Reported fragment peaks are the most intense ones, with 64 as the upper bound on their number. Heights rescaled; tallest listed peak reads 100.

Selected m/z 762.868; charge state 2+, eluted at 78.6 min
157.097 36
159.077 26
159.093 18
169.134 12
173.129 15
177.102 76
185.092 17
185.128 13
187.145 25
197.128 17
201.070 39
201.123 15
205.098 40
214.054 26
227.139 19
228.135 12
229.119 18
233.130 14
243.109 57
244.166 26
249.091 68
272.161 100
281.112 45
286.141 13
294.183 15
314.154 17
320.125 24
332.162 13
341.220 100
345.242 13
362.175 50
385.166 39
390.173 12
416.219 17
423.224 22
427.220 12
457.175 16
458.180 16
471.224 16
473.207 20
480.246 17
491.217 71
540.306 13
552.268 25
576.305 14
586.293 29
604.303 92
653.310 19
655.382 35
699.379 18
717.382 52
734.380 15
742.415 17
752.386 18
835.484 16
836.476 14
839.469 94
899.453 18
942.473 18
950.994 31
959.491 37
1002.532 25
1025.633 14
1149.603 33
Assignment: TM(+15.99)LELINQLDGFD - 85%; TM(+15.99)LELLNQLDGFD - 10%
Molecular formula: C66H105N15O24S | Bond coverage: 7 of 12 | Neutral mass: 1523.721 Da
Peak labels, taking the likeliest candidate:
| m/z | ion |
|---|---|
| 185.09 | b2-CH4SO |
| 249.09 | b2 |
| 281.11 | y2 |
| 286.14 | int LDG |
| 320.13 | y3-H2O |
| 341.22 | int LIN |
| 362.18 | b3 |
| 390.17 | int M(+15.99)LE |
| 427.22 | b4-CH4SO |
| 471.22 | int NQLD |
| 473.21 | b4-H2O |
| 491.22 | b4 |
| 540.31 | b5-CH4SO |
| 576.31 | a5 |
| 586.29 | b5-H2O |
| 604.30 | b5 |
| 699.38 | b6-H2O |
| 717.38 | b6 |
| 942.47 | b8-NH3 |
| 959.49 | b8 |

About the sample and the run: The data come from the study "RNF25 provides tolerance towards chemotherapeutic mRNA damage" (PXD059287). Source species: Homo sapiens. The study asks how cells tolerate RNA damage caused by the chemotherapeutic nucleoside analogue azacytidine, and identifies RNF25 as a resistance factor and GCN1/GCN2 as mediators of the integrated stress response. Triple-SILAC-labelled HAP1 cells of different genotypes (control AAVS, RNF25, GCN1 or GCN2 knockout) were treated with cytidine or azacytidine for 4 hours. Labels were pooled, and ubiquitylome (diGly) and phosphoproteome enrichments were analysed. Experimental condition: strain: HAP1; material: cells; dose: 5 µM; time: 4 hours; extract: diGly (ubiquitin remnant) peptide enrichment. Digestion was done with trypsin. Instrument: Q Exactive Plus; fragmentation: HCD.